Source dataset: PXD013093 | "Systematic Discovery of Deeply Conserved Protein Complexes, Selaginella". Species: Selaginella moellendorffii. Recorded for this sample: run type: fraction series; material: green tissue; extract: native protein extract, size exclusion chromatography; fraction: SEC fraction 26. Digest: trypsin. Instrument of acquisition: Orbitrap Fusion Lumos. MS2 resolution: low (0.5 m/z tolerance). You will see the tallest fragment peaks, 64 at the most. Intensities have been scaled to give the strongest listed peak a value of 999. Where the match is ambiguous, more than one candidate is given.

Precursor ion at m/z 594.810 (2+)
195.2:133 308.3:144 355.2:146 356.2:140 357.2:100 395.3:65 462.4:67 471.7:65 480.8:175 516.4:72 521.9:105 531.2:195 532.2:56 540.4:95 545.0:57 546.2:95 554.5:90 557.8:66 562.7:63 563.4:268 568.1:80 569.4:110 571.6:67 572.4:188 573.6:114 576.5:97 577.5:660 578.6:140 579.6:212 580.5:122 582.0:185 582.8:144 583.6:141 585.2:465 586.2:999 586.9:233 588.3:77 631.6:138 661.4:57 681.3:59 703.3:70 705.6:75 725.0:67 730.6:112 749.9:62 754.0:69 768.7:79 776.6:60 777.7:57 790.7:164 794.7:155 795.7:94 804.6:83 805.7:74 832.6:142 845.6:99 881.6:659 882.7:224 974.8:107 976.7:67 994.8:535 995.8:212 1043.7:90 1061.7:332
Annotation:
631.6  y5
794.7  y6 +Y
881.6  y7 +S
994.8  y8 +I
195.2  b2 +GH
308.3  b3 +I
395.3  b4 +S
705.6  b6 +YF
804.6  b7 +V
521.9  b9²⁺ +TH
976.7  y8-H2O
540.4  b5-H2O
586.2  precursor-H2O²⁺
795.7  y6 13C
882.7  y7 13C
995.8  y8 13C
Rank 1: GHISYFVTHK
How sure: 99%
Mods: none; Elemental formula: C56H81N15O14; Intensity explained: 37%; Backbone bonds with an ion: 7 of 9; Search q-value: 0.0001; Source protein: hydroxyacylglutathione hydrolase (SELMODRAFT_149526, D8RSK7); Measured neutral mass: 1187.605 Da; Order taken from the database: G1-H2, T8-H9